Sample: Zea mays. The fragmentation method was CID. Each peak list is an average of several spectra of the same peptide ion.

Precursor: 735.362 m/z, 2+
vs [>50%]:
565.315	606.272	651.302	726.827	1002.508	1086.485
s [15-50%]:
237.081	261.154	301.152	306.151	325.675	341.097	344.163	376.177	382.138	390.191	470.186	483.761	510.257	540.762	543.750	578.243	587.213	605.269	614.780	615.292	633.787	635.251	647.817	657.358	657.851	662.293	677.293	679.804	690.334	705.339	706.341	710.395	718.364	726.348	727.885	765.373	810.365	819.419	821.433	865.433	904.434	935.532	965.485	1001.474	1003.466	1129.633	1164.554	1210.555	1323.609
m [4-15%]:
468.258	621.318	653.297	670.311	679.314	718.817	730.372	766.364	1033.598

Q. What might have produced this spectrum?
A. PAHYHVLFDENK
Confidence: 0.99

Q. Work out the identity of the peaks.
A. y2 261.154, y3 390.191, y6 765.373, y8 1001.474, y9 1164.554, y10²⁺ 651.302, b3 306.151, b5 606.272, b6 705.339, b8 965.485, b9²⁺ 540.762, b10²⁺ 605.269, b11 1323.609, b11²⁺ 662.293, y5-NH3 635.251, b6-H2O²⁺ 344.163, b11-H2O²⁺ 653.297, p-H2O²⁺ 726.348, p-NH3²⁺ 726.827, int LFD 376.177, y6 M+1 766.364

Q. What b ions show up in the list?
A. b3, b5, b6, b8, b9, b10 and b11.

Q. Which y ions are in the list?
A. y2, y3, y6, y8, y9 and y10.